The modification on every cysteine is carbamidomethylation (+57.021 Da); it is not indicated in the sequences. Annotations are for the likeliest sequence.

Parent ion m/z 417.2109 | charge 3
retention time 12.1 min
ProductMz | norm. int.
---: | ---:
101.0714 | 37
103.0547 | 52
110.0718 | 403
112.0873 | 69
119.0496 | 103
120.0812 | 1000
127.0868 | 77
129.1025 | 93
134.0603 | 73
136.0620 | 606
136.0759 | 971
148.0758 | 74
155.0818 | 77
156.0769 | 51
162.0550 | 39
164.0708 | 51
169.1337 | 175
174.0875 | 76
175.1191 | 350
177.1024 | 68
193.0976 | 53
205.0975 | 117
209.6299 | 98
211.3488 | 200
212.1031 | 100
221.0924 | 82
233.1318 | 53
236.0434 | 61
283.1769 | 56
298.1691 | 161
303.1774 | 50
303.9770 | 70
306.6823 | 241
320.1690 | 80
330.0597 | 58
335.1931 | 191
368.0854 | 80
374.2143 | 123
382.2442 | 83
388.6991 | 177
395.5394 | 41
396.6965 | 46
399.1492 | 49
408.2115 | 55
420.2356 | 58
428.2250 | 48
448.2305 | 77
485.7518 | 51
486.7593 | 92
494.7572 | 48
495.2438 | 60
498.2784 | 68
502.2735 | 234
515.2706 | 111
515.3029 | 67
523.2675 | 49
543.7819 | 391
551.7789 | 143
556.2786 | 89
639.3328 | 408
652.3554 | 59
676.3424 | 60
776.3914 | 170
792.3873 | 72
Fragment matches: y1 +R = 175.12, y2 +Q = 303.18, y3 +A = 374.21, y4 +Q = 502.27, y5 +H = 639.33, y5^2 = 320.17, y6 +H = 776.39, y6^2 = 388.70, y8^2 +P(ox)V = 494.76, y9^2 +G = 523.27, y10^2 +G = 551.78, b2 +FG = 205.10, a2 = 177.10, Q immonium = 101.07, H immonium = 110.07, R-17 immonium = 112.09, F immonium = 120.08
ID: FGGP(ox)VHHQAQR [0.65]

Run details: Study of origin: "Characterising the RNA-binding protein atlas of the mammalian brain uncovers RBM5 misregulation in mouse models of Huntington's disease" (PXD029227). The sample was sourced from Mus musculus. Sample conditions: material: brain hemisphere dissociated cells; genotype: wild type (R6/2 littermate); treatment: UV cross-linked (254 nm); extract: oligo(dT) pull-down of RNA-bound peptides; method: Q Exactive HF, C18 nanoLC, DDA. Peptides were produced with trypsin as the protease. The peptide ions were fragmented by HCD.